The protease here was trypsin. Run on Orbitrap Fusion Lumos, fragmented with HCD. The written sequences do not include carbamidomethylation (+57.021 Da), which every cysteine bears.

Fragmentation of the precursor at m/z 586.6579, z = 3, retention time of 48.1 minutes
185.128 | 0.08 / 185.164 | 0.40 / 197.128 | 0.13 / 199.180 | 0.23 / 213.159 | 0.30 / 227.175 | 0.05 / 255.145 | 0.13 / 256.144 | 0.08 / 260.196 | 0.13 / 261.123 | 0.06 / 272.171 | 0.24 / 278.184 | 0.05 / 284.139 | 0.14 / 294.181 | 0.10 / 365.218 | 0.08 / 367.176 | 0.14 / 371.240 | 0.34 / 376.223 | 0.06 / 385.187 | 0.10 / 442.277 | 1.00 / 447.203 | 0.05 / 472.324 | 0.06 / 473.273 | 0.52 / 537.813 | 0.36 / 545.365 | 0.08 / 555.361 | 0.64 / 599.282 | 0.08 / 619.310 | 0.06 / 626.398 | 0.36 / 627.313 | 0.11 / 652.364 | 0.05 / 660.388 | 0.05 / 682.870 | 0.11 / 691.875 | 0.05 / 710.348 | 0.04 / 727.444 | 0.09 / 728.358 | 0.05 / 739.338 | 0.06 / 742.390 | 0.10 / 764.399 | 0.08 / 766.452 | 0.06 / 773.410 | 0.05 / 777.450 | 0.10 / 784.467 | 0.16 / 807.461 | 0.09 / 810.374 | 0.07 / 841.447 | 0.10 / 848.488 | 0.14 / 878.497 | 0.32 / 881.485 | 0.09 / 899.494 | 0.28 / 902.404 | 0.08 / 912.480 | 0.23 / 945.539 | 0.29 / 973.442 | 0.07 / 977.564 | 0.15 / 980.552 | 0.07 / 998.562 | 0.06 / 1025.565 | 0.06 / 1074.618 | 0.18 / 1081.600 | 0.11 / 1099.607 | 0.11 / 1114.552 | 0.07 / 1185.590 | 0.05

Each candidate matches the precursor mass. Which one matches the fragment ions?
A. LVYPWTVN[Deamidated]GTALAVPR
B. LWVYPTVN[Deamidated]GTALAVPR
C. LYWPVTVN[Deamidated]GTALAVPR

The answer is A.

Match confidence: 99%
Peak identities: {"y2": 272.171, "y3": 371.240, "y4": 442.277, "y5": 555.361, "y5++": 278.184, "y6": 626.398, "y7": 727.444, "y8": 784.467, "y9": 899.494, "y10": 998.562, "y11": 1099.607, "y13++": 691.875, "y14++": 773.410, "b2": 213.159, "b3": 376.223, "b4": 473.273, "y2-NH3": 255.145, "y8-H2O": 766.452, "y9-H2O": 881.485, "y10-H2O": 980.552, "y11-H2O": 1081.600, "y13-H2O++": 682.870, "y14-H2O++": 764.399, "b6-H2O": 742.390, "b10-H2O": 1114.552, "b11-H2O": 1185.590, "a2": 185.164, "internal AL": 185.128, "internal VP": 197.128, "internal PW-CO": 256.144, "internal YP": 261.123, "internal PW": 284.139, "internal PWT-H2O": 367.176, "internal PWT": 385.187, "internal YPW": 447.203, "internal PWTVN[Deamidated]": 599.282}